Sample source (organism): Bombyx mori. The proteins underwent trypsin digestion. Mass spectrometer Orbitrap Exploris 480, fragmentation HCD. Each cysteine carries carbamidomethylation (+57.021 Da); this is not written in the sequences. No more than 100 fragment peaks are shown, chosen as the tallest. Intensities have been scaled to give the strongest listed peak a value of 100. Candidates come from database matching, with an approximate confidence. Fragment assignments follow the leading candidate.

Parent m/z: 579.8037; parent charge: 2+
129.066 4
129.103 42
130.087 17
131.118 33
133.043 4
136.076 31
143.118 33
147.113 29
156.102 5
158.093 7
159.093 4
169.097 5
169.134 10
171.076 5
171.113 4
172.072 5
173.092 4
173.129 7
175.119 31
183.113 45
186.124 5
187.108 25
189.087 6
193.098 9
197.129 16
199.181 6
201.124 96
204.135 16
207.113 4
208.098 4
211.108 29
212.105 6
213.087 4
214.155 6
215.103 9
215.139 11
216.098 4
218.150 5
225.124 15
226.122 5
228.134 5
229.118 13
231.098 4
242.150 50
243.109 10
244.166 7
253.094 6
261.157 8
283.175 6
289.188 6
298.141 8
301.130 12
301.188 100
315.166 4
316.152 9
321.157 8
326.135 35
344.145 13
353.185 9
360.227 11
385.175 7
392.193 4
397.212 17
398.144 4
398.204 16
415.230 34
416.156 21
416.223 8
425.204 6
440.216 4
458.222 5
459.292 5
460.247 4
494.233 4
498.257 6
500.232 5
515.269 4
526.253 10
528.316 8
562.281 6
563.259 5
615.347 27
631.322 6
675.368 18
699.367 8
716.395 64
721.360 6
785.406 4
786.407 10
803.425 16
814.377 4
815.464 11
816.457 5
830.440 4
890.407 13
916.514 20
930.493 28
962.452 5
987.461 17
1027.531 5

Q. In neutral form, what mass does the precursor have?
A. That works out to 1157.593 Da: (m/z − 1.00728) × 2.

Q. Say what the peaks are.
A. 147.113 = y1 +K | 204.135 = y2 +G | 301.188 = y3 +P | 415.230 = y4 +N | 528.316 = y5 +I | 615.347 = y6 +S | 716.395 = y7 +T | 815.464 = y8 +V | 930.493 = y9 +D | 229.118 = b2 +EV | 344.145 = b3 +D | 129.103 = y1-H2O | 130.087 = y1-NH3 | 186.124 = y2-H2O | 187.108 = y2-NH3 | 283.175 = y3-H2O | 398.204 = y4-NH3 | 699.367 = y7-NH3 | 211.108 = b2-H2O | 326.135 = b3-H2O | 425.204 = b4-H2O | 526.253 = b5-H2O | 201.124 = a2 | 316.152 = a3 | 171.076 = int. TS-H2O | 189.087 = int. TS | 212.105 = int. NP | 215.103 = int. VD | 228.134 = int. IN | 315.166 = int. SIN

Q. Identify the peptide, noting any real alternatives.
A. EVDVTSINPGK
Estimated confidence: confident
Other contenders: n/a

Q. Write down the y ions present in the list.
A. y1, y2, y3, y4, y5, y6, y7, y8 and y9.

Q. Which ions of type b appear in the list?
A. b2 and b3.

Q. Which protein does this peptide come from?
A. Phosphotransferase (A0A8R2DNB2), residues 289 to 299; number of other genes with the same peptide: 3.

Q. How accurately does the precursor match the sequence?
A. We calculate m/z 579.8037, so the error is 0.0 ppm.